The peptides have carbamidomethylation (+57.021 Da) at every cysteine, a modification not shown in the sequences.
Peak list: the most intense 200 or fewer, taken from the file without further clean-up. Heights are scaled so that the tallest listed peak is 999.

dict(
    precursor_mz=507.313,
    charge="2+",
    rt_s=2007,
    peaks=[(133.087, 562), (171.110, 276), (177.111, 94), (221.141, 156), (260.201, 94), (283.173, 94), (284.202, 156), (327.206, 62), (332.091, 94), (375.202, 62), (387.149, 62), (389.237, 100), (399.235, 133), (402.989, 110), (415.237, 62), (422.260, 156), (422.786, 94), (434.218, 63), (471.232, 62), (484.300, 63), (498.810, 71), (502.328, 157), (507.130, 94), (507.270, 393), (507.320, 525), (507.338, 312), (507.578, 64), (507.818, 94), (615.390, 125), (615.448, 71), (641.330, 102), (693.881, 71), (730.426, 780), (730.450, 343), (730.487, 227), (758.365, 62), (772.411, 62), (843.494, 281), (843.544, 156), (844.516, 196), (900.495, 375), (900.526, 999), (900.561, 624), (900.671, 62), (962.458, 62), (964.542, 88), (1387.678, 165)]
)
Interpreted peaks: y2 +LK (260.201); y3 +E (389.237); y4 +L (502.328); y5 +I (615.390); y6 +D (730.426); y7 +I (843.494); y7++ (422.260); y8 +G (900.526); b2 +IG (171.110); b3 +I (284.202); b4 +D (399.235); y4-H2O (484.300); prec-NH3++ (498.810); prec++ (507.320); prec++ M+1 (507.818)
First choice: IGIDILELK - 99%
Formula: C47H84N10O14
Calculated mass: 1012.6168 Da
Explained intensity: 44%
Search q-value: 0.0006
Observed mass: 1012.611 Da
Order taken from the database: L8-K9

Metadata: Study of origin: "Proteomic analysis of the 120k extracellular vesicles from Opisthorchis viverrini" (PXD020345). The sample derives from Opisthorchis viverrini. The study characterises the proteome of purified 120k extracellular vesicles secreted by adult Opisthorchis viverrini liver flukes. The vesicles were split by sequential extraction into surface peptides released by trypsin shaving, intravesicular cargo proteins and membrane proteins. Cargo and membrane proteins were each run on a gel and cut into five slices. Recorded for this sample: material: 120k extracellular vesicles from adult worm excretory/secretory products; medium: RPMI 1640 with 1% glucose; extract: intravesicular cargo proteins (sonication release); fraction: gel slice 4. Proteins were digested with trypsin. What were the spectra measured on? TripleTOF 6600.